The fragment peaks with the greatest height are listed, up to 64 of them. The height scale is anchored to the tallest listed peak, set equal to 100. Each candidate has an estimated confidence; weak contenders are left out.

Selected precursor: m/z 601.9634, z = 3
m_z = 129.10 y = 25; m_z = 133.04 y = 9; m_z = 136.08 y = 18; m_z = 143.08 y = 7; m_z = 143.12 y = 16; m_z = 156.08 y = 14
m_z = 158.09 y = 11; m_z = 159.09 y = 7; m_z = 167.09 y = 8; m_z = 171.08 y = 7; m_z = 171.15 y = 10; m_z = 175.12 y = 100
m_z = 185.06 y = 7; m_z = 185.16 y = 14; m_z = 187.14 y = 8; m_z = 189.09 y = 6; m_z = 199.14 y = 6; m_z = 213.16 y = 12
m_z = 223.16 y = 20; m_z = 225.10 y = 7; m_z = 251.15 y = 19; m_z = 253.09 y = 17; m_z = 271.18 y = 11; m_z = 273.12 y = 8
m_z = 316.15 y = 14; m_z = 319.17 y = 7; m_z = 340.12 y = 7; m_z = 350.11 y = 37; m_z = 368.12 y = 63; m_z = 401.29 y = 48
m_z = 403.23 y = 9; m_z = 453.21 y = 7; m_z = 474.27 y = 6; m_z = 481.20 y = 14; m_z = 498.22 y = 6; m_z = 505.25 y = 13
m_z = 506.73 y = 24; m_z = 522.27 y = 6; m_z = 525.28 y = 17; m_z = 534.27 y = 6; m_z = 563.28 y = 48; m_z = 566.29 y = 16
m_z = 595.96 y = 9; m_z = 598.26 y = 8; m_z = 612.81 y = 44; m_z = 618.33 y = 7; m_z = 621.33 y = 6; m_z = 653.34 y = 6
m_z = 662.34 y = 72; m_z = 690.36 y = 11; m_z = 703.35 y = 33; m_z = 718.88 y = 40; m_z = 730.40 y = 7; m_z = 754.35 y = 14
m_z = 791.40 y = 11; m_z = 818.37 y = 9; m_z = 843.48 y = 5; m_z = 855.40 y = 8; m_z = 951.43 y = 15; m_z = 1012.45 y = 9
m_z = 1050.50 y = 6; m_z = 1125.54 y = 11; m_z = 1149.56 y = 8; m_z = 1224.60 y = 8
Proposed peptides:
#1 DDHLVVLH[Carbamidomethyl]DHYLDR	75%
Observed mass: 1802.868 Da
Ions assigned:
136.08,immonium Y
158.09,y1-NH3
171.15,internal-VV-CO
175.12,y1
185.16,internal-LV-CO
199.14,internal-VV
213.16,internal-LV
223.16,internal-HL-CO
225.10,internal-DH-CO
251.15,internal-HL
253.09,internal-DH
273.12,y2-NH3
340.12,a3
350.11,b3-H2O
368.12,b3
403.23,y3
481.20,b4
498.22,y7-NH3²⁺
506.73,y7²⁺
522.27,internal-VLH[Carbamidomethyl]D
525.28,y12³⁺
563.28,y8²⁺
566.29,y4
595.96,parent-H2O³⁺
612.81,y9²⁺
653.34,y10-H2O²⁺
662.34,y10²⁺
703.35,y5
718.88,y11²⁺
1012.45,y7
1125.54,y8
1224.60,y9

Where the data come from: The analysed material came from Escherichia coli. Protein cleavage by trypsin. Which instrument and fragmentation? Q Exactive and HCD.